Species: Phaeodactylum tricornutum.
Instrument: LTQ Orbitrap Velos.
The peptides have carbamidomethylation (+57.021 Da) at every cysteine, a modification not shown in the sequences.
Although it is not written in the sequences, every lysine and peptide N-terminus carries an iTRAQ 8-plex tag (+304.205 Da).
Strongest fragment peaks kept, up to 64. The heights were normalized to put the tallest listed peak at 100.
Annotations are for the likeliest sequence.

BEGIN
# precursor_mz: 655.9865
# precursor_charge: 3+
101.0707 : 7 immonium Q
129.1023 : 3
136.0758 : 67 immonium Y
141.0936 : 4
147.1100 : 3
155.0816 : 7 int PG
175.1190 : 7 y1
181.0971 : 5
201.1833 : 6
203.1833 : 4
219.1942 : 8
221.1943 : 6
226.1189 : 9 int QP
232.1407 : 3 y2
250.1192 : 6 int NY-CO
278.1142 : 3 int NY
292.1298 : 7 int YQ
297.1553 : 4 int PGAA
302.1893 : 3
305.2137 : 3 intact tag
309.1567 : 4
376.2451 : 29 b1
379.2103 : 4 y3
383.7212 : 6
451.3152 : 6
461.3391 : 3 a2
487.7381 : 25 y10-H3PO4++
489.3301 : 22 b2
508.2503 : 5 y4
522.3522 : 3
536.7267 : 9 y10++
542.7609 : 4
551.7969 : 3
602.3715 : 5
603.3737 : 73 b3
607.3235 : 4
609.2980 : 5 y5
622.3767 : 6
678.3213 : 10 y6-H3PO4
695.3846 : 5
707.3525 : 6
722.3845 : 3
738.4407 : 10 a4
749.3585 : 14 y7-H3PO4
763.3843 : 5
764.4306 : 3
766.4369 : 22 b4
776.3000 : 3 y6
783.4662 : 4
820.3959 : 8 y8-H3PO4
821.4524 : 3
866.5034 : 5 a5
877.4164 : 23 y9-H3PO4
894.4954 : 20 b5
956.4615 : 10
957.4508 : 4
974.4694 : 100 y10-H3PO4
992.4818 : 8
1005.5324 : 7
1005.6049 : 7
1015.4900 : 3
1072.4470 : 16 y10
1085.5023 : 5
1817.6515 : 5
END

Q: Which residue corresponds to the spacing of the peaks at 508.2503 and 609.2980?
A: Spacing 101.0477 -> threonine (T), residue mass 101.0477.

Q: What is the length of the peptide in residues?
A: The peptide has 15 residues.

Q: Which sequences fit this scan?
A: AINYQPGAAS[Phospho]TEFGR
Reliability: highly likely, 95%

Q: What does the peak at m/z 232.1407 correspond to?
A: At m/z 232.1407: y2, corresponding to the last 2 residues (GR), charge 1+.